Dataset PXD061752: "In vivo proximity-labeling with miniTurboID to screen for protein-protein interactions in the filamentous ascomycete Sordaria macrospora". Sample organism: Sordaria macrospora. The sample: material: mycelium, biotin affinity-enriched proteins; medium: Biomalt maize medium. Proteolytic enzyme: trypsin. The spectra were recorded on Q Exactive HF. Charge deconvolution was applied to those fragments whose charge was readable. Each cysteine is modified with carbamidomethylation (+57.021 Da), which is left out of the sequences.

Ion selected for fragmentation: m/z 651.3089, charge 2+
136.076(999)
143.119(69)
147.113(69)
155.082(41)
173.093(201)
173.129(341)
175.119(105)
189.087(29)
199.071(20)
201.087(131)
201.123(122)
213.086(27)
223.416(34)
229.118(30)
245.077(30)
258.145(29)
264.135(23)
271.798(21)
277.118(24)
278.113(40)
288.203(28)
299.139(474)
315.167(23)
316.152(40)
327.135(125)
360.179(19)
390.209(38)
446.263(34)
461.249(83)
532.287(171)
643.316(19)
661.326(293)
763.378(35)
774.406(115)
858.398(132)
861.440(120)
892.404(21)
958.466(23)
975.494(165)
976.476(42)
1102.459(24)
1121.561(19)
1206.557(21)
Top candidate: YYNSLEAAGSAR
Confidence in the match: very high, 99%
Mods: none | Chemical formula: C56H84N16O20 | Monoisotopic mass: 1300.6048 Da | Intensity explained: 81% | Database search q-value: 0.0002 | Organism: Sordaria macrospora | Measured neutral mass: 1300.603 Da | Stretches of unproven order: G9-A11
Annotated peaks:
136.076,Imm-Y
173.093,internal EA-CO
173.129,internal SL-CO
175.119,y1
201.087,internal EA
201.123,internal SL
278.113,internal YN
299.139,a2
315.167,internal NSL
327.135,b2
390.209,y4
461.249,y5
532.287,y6
643.316,y7-H2O
661.326,y7
774.406,y8
861.440,y9
958.466,y10-NH3
975.494,y10